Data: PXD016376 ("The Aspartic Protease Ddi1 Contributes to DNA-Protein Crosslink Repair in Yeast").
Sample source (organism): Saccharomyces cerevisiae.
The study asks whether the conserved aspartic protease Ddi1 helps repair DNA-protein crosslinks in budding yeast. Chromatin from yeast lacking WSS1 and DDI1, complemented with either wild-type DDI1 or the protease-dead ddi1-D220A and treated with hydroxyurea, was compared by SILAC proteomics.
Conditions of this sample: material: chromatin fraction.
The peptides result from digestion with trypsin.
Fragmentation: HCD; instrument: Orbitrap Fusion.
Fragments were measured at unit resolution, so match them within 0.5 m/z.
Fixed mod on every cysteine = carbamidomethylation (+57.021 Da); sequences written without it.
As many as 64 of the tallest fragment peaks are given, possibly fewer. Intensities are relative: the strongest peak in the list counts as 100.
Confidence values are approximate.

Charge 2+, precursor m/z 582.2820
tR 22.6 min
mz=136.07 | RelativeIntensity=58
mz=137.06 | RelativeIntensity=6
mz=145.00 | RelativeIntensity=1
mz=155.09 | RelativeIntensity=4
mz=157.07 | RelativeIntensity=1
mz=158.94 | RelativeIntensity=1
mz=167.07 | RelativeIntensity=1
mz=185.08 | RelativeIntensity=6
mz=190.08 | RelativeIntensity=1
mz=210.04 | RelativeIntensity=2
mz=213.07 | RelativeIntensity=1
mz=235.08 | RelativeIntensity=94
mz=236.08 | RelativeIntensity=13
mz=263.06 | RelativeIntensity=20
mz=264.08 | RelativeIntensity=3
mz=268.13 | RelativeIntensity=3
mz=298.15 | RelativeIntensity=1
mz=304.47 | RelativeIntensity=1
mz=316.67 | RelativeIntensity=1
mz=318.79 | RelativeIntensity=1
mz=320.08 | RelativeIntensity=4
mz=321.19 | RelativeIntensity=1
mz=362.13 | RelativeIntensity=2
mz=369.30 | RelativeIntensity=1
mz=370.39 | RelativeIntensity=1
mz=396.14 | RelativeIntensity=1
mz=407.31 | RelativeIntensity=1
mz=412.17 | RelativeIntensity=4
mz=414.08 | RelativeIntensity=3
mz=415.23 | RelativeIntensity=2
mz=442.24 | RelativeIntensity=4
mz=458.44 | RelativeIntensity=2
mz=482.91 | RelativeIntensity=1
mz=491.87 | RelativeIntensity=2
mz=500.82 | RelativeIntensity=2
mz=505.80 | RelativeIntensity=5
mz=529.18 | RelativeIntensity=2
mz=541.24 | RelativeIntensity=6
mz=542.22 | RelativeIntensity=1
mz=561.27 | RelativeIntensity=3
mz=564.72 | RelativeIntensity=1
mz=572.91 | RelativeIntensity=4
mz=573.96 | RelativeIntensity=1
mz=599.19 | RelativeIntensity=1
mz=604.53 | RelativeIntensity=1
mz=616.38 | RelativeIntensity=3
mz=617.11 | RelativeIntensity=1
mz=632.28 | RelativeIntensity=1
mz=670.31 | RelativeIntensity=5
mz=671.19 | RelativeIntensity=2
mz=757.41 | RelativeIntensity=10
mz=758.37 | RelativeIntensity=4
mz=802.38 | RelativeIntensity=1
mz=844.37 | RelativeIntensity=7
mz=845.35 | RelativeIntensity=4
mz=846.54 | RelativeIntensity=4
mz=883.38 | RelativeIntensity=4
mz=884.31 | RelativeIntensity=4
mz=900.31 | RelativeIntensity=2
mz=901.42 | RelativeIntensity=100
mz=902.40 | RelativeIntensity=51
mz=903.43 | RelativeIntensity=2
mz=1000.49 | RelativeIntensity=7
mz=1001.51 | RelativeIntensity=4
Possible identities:
- YVGSSEENIR[+10.0083] | 0.99
PTMs: a heavy SILAC label on R10; Share of listed intensity explained: 68%; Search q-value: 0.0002; From protein: Vesicular-fusion protein SEC18 (SEC18, P18759); Organism: Saccharomyces cerevisiae
Peak assignments:
901.42	y8
235.08	a2
902.40	y8 isotope
263.06	b2
757.41	y6
1000.49	y9
844.37	y7
185.08	y1
541.24	y4
670.31	y5
883.38	y8-H2O
1001.51	y9 isotope
412.17	y3
320.08	b3
758.37	y6 isotope
845.35	y7 isotope
500.82	y9^2
671.19	y5 isotope
542.22	y4 isotope